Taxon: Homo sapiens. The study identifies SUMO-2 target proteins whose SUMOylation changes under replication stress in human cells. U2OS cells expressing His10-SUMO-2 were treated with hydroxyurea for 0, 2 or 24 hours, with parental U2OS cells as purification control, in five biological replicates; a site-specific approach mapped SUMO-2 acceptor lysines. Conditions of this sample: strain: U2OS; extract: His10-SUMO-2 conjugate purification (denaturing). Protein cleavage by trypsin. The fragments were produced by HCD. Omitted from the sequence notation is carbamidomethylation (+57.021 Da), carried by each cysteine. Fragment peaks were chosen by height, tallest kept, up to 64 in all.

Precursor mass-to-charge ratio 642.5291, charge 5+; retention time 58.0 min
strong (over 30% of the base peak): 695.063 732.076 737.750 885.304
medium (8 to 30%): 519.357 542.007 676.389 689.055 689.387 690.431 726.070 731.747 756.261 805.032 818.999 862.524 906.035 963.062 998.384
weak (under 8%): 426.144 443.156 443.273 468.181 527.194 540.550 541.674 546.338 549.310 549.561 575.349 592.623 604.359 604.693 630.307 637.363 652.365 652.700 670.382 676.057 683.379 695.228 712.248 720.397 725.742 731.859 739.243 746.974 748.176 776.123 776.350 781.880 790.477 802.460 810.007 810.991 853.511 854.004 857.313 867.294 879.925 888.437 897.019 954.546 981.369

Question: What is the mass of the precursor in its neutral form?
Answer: 3207.609 Da, from (m/z − 1.00728) × 5.

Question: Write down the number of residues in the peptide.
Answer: Its length is 29 residues.

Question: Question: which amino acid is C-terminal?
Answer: K = lysine.

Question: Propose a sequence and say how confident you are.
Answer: (ac)-MDHTDNELQGTNSSGSLGGLDVRRRIPIK (prob. 99%)

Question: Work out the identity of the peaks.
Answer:
ion	m/z
b7	885.30
y20^3	695.06
y21^3	737.75
b6	756.26
b8	998.38
y16^2	862.52
y15^2	819.00
y8^2	519.36
y19^3+i	676.39
y17^2	906.04
y12^2	690.43
y18^2	963.06
b7^2	443.16
b7-H2O	867.29
y16-NH3^2	854.00
y17^3+i	604.69
y19^3	676.06
y15^3	546.34
b4	527.19
b3	426.14
y16^3	575.35
int(HTDN)	468.18
y17^3	604.36
y16-H2O^2	853.51
y13^2	746.97
y18-NH3^2	954.55
a7	857.31
b6-NH3	739.24
y17-H2O^2	897.02
b8-NH3	981.37
y15-H2O^2	810.01

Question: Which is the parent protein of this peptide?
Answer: E3 ubiquitin-protein ligase Hakai (CBLL1, Q75N03), residues 1 to 29.